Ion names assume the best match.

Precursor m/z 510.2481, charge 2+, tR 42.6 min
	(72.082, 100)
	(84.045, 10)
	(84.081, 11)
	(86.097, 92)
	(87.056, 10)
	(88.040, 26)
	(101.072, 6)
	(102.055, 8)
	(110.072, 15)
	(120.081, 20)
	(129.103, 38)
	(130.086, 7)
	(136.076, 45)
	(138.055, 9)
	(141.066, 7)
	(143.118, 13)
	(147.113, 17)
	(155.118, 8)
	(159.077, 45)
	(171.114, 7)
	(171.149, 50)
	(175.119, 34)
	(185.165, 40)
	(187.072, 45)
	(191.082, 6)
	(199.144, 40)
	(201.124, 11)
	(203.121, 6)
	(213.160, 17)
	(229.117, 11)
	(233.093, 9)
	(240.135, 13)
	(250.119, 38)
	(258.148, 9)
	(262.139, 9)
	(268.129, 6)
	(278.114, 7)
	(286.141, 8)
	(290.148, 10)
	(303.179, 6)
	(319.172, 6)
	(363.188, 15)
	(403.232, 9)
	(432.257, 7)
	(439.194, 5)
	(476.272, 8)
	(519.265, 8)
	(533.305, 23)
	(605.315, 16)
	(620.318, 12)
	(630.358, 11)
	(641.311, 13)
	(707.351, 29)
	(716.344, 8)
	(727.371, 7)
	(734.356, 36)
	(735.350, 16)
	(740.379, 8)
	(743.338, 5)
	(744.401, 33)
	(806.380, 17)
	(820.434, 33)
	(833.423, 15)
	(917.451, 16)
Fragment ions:
- 72.082: imm V
- 86.097: imm L/I
- 159.077: a2
- 187.072: b2
- 129.103: y1-H2O
- 734.356: y6
- 88.040: a1
- 147.113: y1
- 605.315: y5
- 833.423: y7
- 363.188: y3
- 84.081: imm K-NH3
- 84.045: imm E-H2O
- 262.139: y2
- 258.148: a3
- 476.272: y4
- 102.055: imm E
- 286.141: b3
- 716.344: y6-H2O
- 130.086: y1-NH3
- 268.129: b3-H2O
Candidate: DAVEELTDK [0.99]
Monoisotopic mass: 1018.4819 Da; Precursor mass error: -0.2 ppm; Matched intensity: 43%; Bond coverage: 7 of 8; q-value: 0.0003; Protein: Crossover junction endonuclease MUS81-like HHH domain-containing protein (Esi_0073_0048, D7G694); Protein positions: 160-168; Species: Ectocarpus siliculosus; Observed mass: 1018.482 Da

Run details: The sample was prepared from Ectocarpus siliculosus. Conditions of this sample: strain: Ec32; material: histones from isolated nuclei; extract: acid-extracted histones, SDS-PAGE gel band, protease digest. Proteolysis was carried out with trypsin. The instrument was Q Exactive HF-X, and the fragmentation method was HCD.